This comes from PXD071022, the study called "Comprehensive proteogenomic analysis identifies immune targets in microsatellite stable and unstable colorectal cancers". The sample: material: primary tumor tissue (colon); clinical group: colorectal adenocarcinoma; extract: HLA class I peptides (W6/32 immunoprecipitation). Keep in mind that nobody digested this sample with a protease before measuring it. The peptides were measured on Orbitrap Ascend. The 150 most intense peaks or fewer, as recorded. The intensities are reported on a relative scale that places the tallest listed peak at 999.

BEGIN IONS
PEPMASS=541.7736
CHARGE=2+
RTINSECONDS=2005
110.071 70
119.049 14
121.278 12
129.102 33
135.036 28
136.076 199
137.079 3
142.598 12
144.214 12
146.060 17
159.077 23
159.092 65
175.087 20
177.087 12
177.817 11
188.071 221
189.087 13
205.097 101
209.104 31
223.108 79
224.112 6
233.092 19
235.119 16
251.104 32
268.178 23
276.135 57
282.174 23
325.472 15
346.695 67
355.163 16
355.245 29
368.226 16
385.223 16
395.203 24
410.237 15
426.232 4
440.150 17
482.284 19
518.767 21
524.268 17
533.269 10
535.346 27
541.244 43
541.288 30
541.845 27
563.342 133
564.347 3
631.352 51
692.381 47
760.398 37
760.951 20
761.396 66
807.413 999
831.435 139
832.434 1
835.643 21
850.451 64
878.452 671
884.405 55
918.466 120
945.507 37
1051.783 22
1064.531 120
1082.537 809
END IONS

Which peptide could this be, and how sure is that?
1) VVRAHEDAW - 0.99

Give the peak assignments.
110.071: imm H, 159.092: imm W, 205.097: y1, 209.104: internal AH, 276.135: y2, 282.174: b5 2+, 346.695: b6 2+, 355.245: b3, 395.203: b7-H2O 2+, 535.346: a5, 563.342: b5, 564.347: b5 iso1, 692.381: b6, 807.413: b7, 850.451: a8, 878.452: b8, 884.405: y7, 1082.537: parent